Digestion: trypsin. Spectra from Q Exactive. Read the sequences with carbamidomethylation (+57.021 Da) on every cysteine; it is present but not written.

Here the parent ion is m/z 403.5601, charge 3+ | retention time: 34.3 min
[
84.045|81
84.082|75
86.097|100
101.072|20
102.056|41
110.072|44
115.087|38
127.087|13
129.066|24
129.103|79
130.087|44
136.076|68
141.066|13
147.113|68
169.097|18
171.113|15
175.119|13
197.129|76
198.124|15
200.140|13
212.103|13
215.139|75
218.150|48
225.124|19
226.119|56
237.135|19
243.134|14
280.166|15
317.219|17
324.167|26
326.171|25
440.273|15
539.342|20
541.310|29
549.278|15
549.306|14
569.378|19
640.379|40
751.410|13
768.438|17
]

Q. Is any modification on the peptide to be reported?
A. No, none.

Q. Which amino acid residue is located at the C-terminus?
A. K, that is, lysine.

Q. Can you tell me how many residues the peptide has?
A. Its length is 11 residues.

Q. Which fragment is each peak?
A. E-H2O immonium 84.045, K-NH3 immonium 84.082, L/I immonium 86.097, Q immonium 101.072, a1 102.056, H immonium 110.072, y1-H2O 129.103, y1-NH3 130.087, y1 147.113, int. VA 171.113, int. PQ-CO 198.124, y2-H2O 200.140, a2 215.139, y2 218.150, b2-H2O 225.124, int. PQ 226.119, int. HV 237.135, b2 243.134, y3 317.219, int. VSH 324.167, b3-H2O 326.171, y5 541.310, int. PQVSH 549.278, y6 640.379, y7-NH3 751.410, y7 768.438

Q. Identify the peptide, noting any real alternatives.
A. {"ELTPQVSHVAK": "secure, 99%"}

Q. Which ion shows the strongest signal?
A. At m/z 86.097: L/I immonium, corresponding to the immonium ion of leucine or isoleucine.